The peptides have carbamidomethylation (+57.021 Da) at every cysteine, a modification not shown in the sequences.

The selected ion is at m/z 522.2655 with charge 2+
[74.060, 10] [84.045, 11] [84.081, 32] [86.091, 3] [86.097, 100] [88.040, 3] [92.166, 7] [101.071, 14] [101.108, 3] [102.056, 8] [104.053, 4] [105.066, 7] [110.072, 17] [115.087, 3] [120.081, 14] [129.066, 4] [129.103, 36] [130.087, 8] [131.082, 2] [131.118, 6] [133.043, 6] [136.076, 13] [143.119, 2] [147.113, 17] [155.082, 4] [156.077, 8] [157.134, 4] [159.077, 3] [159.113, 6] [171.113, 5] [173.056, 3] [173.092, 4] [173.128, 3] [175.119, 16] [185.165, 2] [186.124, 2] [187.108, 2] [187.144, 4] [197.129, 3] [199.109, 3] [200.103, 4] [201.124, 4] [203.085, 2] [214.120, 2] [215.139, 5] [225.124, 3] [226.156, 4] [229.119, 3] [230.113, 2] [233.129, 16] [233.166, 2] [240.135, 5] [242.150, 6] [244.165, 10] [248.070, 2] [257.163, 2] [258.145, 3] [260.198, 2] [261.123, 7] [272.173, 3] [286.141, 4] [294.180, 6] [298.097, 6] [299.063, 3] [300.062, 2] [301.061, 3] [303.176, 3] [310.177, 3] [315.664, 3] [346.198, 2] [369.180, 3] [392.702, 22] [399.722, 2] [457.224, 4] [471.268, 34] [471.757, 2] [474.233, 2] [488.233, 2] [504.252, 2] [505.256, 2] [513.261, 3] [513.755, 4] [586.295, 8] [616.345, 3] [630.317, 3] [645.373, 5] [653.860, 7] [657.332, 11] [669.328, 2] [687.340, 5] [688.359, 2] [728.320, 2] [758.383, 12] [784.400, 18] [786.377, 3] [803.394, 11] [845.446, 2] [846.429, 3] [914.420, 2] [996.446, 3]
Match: GDLTADPAQR
Conf.: 99%
Mods: none
Theoretical neutral mass: 1042.5043 Da
Precursor mass error: +11.6 ppm
Intensity explained: 33%
Bonds covered: 7 of 9
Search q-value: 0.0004
Protein: Guided entry of tail-anchored proteins factor CAMLG (Camlg, P49070)
Residues: 135-144
Protein's organism: Mus musculus
Order taken from the database: G1-D2, P7-A8
Fragment annotation:
imm. T: 74.060
imm. Q-NH3: 84.045
imm. L/I: 86.097
imm. D: 88.040
imm. Q: 101.071
b2: 173.056
y1: 175.119
a3: 258.145
b3: 286.141
y2: 303.176
b4-H2O: 369.180
y4: 471.268
prec-H2O++: 513.261
y5: 586.295
y6: 657.332
y7: 758.383

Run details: The biological material was derived from Mus musculus. Protein digestion was performed with trypsin. The fragmentation method was HCD, and the measurements were made on Q Exactive.